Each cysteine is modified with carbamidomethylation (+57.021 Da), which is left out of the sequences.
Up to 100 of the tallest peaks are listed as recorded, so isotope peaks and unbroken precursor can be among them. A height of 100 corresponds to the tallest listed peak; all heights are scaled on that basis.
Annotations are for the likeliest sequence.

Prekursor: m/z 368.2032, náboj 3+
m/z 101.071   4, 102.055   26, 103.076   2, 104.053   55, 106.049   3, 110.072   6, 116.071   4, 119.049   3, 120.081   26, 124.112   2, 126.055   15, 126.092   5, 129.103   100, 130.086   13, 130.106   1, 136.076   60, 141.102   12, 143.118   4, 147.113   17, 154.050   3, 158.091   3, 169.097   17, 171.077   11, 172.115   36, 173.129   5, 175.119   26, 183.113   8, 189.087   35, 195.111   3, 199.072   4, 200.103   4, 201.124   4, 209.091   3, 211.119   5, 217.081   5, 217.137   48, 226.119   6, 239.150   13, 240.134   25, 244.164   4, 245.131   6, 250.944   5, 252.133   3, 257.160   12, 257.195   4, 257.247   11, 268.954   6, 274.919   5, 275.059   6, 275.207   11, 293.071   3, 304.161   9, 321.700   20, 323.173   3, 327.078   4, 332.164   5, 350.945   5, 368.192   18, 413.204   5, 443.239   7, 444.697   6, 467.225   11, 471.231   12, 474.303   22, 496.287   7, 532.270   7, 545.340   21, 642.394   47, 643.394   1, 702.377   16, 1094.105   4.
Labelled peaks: y1 147.113; y2 275.207; y4 474.303; y5 545.340; y6 642.394; y6²⁺ 321.700; b2 245.131; b3 332.164; y1-H2O 129.103; y1-NH3 130.086; y2-H2O 257.195; a2 217.137; internal PAA 240.134; internal PAAQ 368.192; internal PAAQK 496.287; imm(Q) 101.071; imm(E) 102.055; imm(M) 104.053; y1-H2O iso1 130.106; y6 iso1 643.394
Candidate sequences:
  MLSEPAAQKK (prob. 0.99)
Mods: none
Molecular formula: C47H83N13O15S
Theoretical neutral mass: 1101.5852 Da
Error: +2.3 ppm
Explained intensity: 49%
Cleavages seen: 7 of 9
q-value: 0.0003
Protein match: ATP-dependent RNA helicase RhlB (Modular protein) (FUT82_12175, A0A0B7GRH9)
Order taken from the database: M1-L2, A7-Q8

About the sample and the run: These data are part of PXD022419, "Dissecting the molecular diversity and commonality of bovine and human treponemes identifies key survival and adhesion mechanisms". Sample details: material: cell pellet. enzyme=trypsin. Instrument: Q Exactive.